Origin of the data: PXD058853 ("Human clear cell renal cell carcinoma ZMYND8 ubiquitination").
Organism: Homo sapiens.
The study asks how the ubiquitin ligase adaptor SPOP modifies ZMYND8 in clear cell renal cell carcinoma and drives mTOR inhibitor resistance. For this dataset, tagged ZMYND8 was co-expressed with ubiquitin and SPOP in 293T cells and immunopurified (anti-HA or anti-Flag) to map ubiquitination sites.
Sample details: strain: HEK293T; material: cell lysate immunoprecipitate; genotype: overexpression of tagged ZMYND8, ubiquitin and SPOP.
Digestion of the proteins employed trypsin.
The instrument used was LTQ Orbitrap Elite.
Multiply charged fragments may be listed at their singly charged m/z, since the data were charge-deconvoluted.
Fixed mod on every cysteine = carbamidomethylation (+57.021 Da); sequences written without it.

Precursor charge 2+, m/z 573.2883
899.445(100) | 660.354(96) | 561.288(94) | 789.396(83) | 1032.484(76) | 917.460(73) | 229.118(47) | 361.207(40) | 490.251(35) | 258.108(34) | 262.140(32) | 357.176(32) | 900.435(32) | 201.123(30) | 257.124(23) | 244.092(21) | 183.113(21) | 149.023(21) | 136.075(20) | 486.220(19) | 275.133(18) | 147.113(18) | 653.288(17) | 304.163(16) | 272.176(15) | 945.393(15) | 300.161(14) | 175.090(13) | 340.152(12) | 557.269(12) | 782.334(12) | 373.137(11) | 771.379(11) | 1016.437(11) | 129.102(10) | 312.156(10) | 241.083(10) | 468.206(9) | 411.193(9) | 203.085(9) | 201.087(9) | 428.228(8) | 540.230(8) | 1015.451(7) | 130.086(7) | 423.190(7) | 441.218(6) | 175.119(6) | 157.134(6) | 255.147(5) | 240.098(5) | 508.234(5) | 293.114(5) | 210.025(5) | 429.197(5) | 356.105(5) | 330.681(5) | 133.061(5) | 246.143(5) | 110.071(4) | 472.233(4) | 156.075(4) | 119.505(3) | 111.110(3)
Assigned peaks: 147.113 y1, 262.140 y2, 361.207 y3, 490.251 y4, 561.288 y5, 660.354 y6, 330.681 y6²⁺, 789.396 y7, 917.460 y8, 1032.484 y9, 229.118 b2, 357.176 b3, 486.220 b4, 129.102 y1-H2O, 130.086 y1-NH3, 472.233 y4-H2O, 771.379 y7-H2O, 899.445 y8-H2O, 900.435 y8-NH3, 1015.451 y9-NH3, 508.234 y9-NH3²⁺, 340.152 b3-NH3, 468.206 b4-H2O, 201.123 a2, 201.087 internal AE, 240.098 internal QE-H2O, 244.092 internal DQ, 258.108 internal QE, 373.137 internal DQE, 429.197 internal EVAE
Top candidate: LDQEVAEVDK, high, 99%
Formula: C48H80N12O20
Calculated monoisotopic mass: 1144.5612 Da
Precursor mass error: +0.8 ppm
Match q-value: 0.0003
Observed mass: 1144.562 Da